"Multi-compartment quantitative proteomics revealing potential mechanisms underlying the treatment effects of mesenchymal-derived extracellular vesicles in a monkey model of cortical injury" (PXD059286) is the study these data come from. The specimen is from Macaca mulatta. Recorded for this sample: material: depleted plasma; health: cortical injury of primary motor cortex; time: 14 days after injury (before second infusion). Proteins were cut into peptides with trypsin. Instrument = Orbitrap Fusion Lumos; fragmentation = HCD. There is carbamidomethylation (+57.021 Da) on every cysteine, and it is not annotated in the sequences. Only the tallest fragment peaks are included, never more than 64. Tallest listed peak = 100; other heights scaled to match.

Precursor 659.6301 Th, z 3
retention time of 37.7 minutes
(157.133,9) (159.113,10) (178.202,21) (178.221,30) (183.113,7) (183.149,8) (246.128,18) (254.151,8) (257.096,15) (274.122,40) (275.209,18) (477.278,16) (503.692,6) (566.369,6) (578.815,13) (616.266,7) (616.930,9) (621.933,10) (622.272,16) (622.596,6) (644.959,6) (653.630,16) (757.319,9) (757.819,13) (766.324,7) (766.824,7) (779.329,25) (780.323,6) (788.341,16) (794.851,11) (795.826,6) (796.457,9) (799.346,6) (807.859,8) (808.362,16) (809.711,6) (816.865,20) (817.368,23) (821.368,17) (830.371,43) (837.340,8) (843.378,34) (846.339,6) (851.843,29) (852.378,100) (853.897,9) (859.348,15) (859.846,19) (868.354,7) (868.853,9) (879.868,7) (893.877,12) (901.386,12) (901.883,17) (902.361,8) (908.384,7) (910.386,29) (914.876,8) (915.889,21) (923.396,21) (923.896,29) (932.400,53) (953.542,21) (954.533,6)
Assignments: 852.378 y_14^2+, 932.400 y_15^2+, 274.122 b_2, 843.378 y_14-H2O^2+, 851.843 b_14^2+, 923.896 y_15-NH3^2+, 817.368 y_13^2+ 13C, 923.396 y_15-H2O^2+, 915.889 b_15^2+, 816.865 y_13^2+, 275.209 y_2, 246.128 a_2, 622.272 y_15^3+ 13C, 653.630 parent-H2O^3+, 621.933 y_15^3+, 796.457 y_6, 807.859 y_13-H2O^2+, 566.369 y_4
Proposed peptide: LCAGYSENTFTEYKKK and a calcium ion in place of two protons (+37.947 Da), position not fixed by the fragments
ID confidence: probable
Other contenders: -
From protein: Vitamin D-binding protein (GC, F6WR51)
Measured neutral mass: 1975.868 Da